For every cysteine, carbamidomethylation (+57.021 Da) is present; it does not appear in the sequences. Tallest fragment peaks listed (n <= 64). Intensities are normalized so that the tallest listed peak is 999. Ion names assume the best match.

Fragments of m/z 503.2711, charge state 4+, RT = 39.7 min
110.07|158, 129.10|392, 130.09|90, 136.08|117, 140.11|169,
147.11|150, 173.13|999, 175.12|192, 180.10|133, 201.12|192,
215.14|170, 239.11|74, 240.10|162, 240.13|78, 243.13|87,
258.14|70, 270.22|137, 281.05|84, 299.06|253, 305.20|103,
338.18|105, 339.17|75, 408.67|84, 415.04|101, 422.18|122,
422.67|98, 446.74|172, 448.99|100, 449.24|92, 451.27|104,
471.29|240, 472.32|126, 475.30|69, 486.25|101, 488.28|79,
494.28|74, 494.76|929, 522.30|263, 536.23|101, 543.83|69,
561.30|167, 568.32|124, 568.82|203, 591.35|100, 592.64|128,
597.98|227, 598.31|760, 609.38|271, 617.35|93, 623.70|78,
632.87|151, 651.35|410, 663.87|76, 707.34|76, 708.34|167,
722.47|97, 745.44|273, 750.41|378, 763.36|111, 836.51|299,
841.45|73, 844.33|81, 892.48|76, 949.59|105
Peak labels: y1 +R 175.12, y3 +K[Propionyl]L 472.32, y4 +H 609.38, y4^2 305.20, y5 +I 722.47, y6 +N 836.51, y7 +I 949.59, y7^2 475.30, y8^2 +H 543.83, y11^3 +HQE 494.28, y14^2 +GSG 841.45, y14^3 561.30, b2 +TV 201.12, y10-NH3^2 663.87, a2 173.13, Imm-H 110.07
Peptide: TVQGSGHQEHINIHK[Propionyl]LR, 90%
Modifications: propionylation on K15 | Elemental formula: C86H140N30O26 | Share of listed intensity explained: 27% | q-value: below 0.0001 | Taxon: Homo sapiens | Observed mass: 2009.055 Da | Order not fixed by the main ion series: T1-V2, G4-G6, H7-E9, K15-L16

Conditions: The study's record names Escherichia coli and Homo sapiens. Sample conditions: strain: A549; material: cells; treatment: no fixation; dose: 1 mM labeling reagent; time: 30 min labeling; medium: Ham's F-12K with 10% FBS. Proteolytic enzyme: trypsin. Acquisition: HCD on Orbitrap Eclipse.